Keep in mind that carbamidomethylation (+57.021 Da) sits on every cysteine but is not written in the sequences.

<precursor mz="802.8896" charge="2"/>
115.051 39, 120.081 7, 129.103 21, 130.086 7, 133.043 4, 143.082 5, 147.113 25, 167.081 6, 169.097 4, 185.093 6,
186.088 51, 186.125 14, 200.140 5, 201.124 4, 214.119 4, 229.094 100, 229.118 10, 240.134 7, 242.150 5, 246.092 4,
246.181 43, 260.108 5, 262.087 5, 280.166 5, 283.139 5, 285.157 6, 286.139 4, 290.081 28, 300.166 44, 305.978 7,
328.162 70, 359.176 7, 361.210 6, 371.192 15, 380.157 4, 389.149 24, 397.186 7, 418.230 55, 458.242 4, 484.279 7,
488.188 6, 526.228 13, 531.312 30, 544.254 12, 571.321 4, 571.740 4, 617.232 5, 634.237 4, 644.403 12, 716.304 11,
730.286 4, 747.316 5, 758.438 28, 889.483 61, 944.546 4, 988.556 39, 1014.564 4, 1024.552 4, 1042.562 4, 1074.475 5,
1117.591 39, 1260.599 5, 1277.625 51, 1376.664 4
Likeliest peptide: (carb)-ANVCEVMNLIGDVK
Certainty: 0.85
Could also be: none in contention
Elemental formula: C66H113N19O23S2
Explained intensity: 79%
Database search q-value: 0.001
Protein match: Ribose-phosphate pyrophosphokinase (prs, Q181B3)
Residues: 203-216
Protein's organism: Clostridioides difficile
Measured neutral mass: 1603.765 Da
Annotation:
mz,ion
229.09,b2
328.16,b3
889.48,y8
418.23,y4
1277.63,y11
300.17,a3
246.18,y2
115.05,b1
1117.59,y10
988.56,y9
531.31,y5
758.44,y7
290.08,int CE
147.11,y1
389.15,int VCE
129.10,y1-H2O
186.13,int NV-CO
644.40,y6
716.30,b6
229.12,int EV
359.18,int MNL
130.09,y1-NH3
361.21,y3
488.19,b4
1074.48,b9
617.23,b5
260.11,int VC
1260.60,y11-NH3
262.09,int CE-CO
286.14,int IGD
201.12,int EV-CO
214.12,int NV
458.24,int VMNL
133.04,immonium C(cam)
246.09,int MN

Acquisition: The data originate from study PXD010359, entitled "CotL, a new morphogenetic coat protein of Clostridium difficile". Biological source: Clostridioides difficile 630. Sample details: strain: 630; material: spores; extract: total spore proteins, urea 8 M. Proteins were proteolysed with trypsin. Measured on Q Exactive HF (HCD).